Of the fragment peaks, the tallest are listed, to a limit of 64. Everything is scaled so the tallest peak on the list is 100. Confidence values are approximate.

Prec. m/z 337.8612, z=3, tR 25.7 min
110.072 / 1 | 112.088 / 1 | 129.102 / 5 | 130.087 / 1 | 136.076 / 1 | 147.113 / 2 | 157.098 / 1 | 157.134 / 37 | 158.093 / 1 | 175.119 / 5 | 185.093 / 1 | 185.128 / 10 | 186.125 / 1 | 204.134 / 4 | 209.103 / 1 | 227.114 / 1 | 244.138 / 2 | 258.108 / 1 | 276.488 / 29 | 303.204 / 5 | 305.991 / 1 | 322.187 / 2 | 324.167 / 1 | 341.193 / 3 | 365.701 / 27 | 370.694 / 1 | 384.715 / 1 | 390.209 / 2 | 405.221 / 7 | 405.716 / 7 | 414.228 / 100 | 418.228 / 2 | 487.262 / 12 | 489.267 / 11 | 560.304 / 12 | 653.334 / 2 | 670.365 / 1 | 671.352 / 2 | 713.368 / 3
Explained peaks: y1 +R 175.119 | y4 +GAS 390.209 | y5 +P 487.262 | y5(2+) 244.138 | y6(2+) +R 322.187 | y7(2+) +S 365.701 | y8(2+) +P 414.228 | y8(3+) 276.488 | b2 +AL 185.128 | y1-NH3 158.093 | y7-NH3 713.368 | y8-H2O(2+) 405.221 | y8-NH3(2+) 405.716 | a2 157.134 | int(PS-CO) 157.098 | int(PS) 185.093 | int(PSR) 341.193 | immonium R-NH3 112.088
Likeliest peptide: ALPSRPGASR 99%
Molecular formula: C42H74N16O13; Matched intensity: 81%; Bonds covered: 6 of 9; Protein match: Zinc finger SWIM domain-containing protein 8 (ZSWIM8, A7E2V4); Position in protein: 511-520; Taxon: Homo sapiens; Neutral mass: 1010.562 Da; Order taken from the database: A1-L2, G7-S9

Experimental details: The specimen is from Homo sapiens. Protein cleavage by trypsin. MS/MS fragmentation: HCD.